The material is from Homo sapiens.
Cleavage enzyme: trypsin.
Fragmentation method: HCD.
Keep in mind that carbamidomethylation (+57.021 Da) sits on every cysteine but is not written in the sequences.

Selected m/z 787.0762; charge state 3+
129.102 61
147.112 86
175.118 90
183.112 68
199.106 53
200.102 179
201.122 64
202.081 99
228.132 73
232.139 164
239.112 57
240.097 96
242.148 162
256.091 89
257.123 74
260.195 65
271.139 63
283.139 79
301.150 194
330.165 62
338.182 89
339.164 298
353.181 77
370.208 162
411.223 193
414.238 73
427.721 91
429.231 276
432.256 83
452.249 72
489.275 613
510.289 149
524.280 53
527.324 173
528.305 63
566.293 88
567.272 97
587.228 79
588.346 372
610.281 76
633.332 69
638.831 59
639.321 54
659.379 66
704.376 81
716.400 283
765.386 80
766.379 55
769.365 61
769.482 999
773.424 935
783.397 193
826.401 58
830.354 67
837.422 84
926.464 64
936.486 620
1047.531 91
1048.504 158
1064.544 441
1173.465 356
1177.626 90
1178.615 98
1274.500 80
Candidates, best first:
- QVQLDAQAAQQLQYGGAVGTVGR via the M+1 peak, 0.90
Elemental formula: C100H164N32O34; Explained intensity: 54%; Taxon: Homo sapiens; Observed mass: 2358.207 Da (M+1 peak); Residues the ladder does not order: Q1-V2, Q3-Q7, A8-Q11, T20-V21
Fragment assignments: 773.424: y9; 936.486: y10; 489.275: y5; 1064.544: y11; 588.346: y6; 339.164: b3-NH3; 716.400: y8; 783.397: b7; 200.102: int AQ; 232.139: y2; 370.208: int QQL; 242.148: int QL; 567.272: b5-NH3; 1177.626: y12; 175.118: y1; 338.182: b3-H2O; 566.293: b5-H2O; 432.256: y4; 765.386: b7-H2O; 257.123: int QQ; 228.132: b2; 452.249: b4-NH3; 183.112: int TV-H2O; 659.379: y7; 201.122: int TV; 271.139: int AQA